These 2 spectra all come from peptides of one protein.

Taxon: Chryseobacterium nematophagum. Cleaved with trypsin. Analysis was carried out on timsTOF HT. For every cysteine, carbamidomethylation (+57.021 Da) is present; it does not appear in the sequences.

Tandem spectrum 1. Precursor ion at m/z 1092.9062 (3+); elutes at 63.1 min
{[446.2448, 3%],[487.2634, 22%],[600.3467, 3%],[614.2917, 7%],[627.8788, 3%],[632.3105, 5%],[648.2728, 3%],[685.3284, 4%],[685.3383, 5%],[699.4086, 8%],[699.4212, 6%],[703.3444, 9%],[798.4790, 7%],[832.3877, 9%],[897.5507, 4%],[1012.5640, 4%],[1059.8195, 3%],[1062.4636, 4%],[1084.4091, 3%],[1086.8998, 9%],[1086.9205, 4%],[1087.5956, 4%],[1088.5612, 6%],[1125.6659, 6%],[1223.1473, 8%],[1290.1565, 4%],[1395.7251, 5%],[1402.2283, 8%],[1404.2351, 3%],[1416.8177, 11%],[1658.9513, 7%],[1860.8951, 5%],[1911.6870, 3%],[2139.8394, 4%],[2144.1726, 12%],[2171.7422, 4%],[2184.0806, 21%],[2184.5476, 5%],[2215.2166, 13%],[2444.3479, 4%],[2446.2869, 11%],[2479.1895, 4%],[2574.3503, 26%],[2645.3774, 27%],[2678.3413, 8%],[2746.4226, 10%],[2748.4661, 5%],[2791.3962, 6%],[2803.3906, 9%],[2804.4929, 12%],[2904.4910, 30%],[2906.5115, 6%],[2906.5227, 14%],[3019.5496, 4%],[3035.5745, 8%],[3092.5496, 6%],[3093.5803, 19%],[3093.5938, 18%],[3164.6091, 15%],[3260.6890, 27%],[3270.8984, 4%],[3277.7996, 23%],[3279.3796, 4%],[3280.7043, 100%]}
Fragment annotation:
487.2634 y4+
600.3467 y5+
699.4086 y6+
798.4790 y7+
897.5507 y8+
1012.5640 y9+
1125.6659 y10+
1416.8177 y12+
1658.9513 y14+
2144.1726 y18+
2215.2166 y19+
1223.1473 y21++
2574.3503 y22+
2645.3774 y23+
2746.4226 y24+
1402.2283 y25++
2904.4910 y26+
3035.5745 y27+
3092.5496 y28+
632.3105 b7+
703.3444 b8+
832.3877 b9+
1062.4636 b11+
1860.8951 b18+
2479.1895 b23+
1395.7251 b26++
614.2917 b7-H2O+
685.3383 b8-H2O+
1086.8998 precursor-H2O+++
Candidate peptides:
1. LAGMTGTAETEAGELWEIYKLDVVVIPTNR: very high, 99%

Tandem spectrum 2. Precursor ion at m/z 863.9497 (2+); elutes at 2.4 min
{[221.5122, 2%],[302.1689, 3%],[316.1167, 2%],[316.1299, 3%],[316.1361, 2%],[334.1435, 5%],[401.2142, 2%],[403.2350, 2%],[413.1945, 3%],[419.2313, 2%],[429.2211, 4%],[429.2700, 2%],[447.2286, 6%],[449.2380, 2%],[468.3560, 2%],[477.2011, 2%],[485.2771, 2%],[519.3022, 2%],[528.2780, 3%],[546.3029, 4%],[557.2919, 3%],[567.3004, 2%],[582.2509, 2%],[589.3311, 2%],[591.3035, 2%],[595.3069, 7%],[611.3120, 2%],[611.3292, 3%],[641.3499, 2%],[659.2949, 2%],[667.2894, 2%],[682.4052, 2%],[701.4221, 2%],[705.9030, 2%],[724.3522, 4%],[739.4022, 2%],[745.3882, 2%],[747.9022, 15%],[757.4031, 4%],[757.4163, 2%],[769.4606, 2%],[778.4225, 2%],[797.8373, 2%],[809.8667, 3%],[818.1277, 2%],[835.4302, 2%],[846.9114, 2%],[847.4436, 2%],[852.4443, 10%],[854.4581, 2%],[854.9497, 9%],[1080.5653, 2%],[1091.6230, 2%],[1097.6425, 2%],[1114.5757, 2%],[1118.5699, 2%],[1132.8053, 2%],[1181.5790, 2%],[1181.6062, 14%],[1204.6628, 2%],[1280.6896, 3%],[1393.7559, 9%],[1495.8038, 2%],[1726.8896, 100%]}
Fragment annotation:
595.3069 y5+
724.3522 y6+
852.4443 y7+
1080.5653 y9+
1181.6062 y10+
591.3035 y10++
1280.6896 y11+
1393.7559 y12+
747.9022 y13++
334.1435 b3+
447.2286 b4+
546.3029 b5+
835.4302 y7-NH3+
739.4022 y13-NH3++
316.1299 b3-H2O+
429.2211 b4-H2O+
528.2780 b5-H2O+
1114.5757 b10-H2O+
419.2313 a4+
854.9497 precursor-H2O++
1726.8896 precursor+
477.2011 int EAFE
Candidate peptides:
1. TMTIVTDLKEAFETK: very high, 99%

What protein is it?
Protein translocase subunit SecA (secA, A0A3M7TCD5).

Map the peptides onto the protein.
LAGMTGTAETEAGELWEIYKLDVVVIPTNR (569-598), TMTIVTDLKEAFETK (931-945).

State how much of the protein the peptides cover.
They cover 45 of 1024 residues (4%).